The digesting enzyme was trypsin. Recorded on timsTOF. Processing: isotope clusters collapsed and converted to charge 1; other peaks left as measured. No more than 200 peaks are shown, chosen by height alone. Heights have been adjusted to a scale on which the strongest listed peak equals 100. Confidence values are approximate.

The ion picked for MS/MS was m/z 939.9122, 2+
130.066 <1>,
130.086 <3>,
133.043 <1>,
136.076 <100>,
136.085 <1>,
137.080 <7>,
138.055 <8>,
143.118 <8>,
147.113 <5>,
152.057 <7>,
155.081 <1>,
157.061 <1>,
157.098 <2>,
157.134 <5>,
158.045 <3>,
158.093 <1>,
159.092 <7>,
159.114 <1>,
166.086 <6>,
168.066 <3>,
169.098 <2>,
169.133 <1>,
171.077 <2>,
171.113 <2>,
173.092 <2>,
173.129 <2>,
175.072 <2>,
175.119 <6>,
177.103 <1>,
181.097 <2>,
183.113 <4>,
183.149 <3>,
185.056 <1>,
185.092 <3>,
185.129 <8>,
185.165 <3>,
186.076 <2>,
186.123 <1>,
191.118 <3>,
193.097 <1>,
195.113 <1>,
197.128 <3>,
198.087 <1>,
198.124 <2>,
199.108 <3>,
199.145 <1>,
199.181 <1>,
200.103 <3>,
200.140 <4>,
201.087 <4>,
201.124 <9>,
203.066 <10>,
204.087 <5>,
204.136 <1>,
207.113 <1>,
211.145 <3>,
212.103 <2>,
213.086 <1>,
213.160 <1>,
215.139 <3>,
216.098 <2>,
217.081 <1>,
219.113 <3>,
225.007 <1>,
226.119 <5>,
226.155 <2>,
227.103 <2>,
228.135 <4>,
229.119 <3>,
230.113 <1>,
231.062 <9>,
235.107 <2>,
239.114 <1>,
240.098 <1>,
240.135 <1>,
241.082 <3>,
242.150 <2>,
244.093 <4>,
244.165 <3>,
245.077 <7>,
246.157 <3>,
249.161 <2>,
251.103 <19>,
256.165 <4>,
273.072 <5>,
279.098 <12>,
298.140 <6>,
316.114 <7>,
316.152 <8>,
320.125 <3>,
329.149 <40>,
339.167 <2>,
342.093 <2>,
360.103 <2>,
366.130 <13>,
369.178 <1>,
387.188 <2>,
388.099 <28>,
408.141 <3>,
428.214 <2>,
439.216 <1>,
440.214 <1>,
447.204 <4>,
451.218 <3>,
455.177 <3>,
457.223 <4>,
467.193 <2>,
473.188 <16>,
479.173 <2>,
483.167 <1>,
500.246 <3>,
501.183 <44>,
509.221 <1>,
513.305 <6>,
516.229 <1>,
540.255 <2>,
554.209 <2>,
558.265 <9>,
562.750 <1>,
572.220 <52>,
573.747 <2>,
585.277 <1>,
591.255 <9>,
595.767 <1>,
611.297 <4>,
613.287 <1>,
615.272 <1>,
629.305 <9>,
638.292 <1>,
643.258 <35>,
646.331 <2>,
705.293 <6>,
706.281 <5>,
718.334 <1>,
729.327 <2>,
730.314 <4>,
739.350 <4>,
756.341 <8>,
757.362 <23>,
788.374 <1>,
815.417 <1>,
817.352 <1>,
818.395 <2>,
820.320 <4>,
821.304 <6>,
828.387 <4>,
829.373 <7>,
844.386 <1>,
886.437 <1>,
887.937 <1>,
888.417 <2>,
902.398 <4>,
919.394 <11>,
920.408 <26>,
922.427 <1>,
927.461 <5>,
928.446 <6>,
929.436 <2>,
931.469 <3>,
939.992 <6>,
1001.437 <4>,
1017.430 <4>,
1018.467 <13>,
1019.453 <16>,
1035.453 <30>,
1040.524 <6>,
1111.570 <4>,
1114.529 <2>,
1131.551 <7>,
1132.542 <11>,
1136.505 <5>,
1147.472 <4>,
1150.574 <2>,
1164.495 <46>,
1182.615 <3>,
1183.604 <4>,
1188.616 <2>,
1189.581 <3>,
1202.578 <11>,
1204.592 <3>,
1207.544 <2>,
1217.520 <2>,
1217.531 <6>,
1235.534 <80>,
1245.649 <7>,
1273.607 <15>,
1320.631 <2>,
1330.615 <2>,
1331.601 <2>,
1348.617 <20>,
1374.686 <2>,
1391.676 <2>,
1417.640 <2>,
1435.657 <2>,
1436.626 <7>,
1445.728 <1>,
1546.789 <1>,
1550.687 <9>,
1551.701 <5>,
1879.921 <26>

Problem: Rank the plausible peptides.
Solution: AFTHTAQYDEAISDYF, probability 0.99

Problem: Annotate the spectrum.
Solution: 136.076 -> Imm-Y | 137.080 -> Imm-Y 13C | 155.081 -> internal TA-H2O | 157.134 -> internal AI-CO | 166.086 -> y1 | 173.092 -> internal TA | 173.129 -> internal IS-CO | 175.072 -> internal SD-CO | 183.113 -> internal IS-H2O | 185.056 -> internal SD-H2O | 185.129 -> internal AI | 191.118 -> a2 | 200.103 -> internal AQ | 201.087 -> internal EA | 201.124 -> internal IS | 203.066 -> internal SD | 217.081 -> internal DE-CO | 219.113 -> b2 | 239.114 -> internal TH | 245.077 -> internal DE | 251.103 -> internal YD-CO | 279.098 -> internal YD | 298.140 -> internal ISD-H2O | 316.114 -> internal DEA | 316.152 -> internal ISD | 329.149 -> y2 | 366.130 -> internal SDY | 387.188 -> internal AISD | 408.141 -> internal YDE | 457.223 -> b4 | 509.221 -> b9-H2O^2+ | 540.255 -> b5-H2O | 558.265 -> b5 | 573.747 -> b10-H2O^2+ | 611.297 -> b6-H2O | 629.305 -> b6 | 718.334 -> b13^2+ | 739.350 -> b7-H2O | 757.362 -> b7 | 1035.453 -> b9 | 1136.505 -> a10 | 1147.472 -> b10-NH3 | 1164.495 -> b10 | 1207.544 -> a11 | 1217.531 -> b11-H2O | 1235.534 -> b11 | 1330.615 -> b12-H2O | 1331.601 -> b12-NH3 | 1348.617 -> b12 | 1417.640 -> b13-H2O | 1435.657 -> b13 | 1550.687 -> b14 | 1551.701 -> b14 13C

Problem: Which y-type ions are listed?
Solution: y1 and y2.

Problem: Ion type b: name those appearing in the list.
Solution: b2, b4, b5, b6, b7, b9, b10, b11, b12, b13 and b14.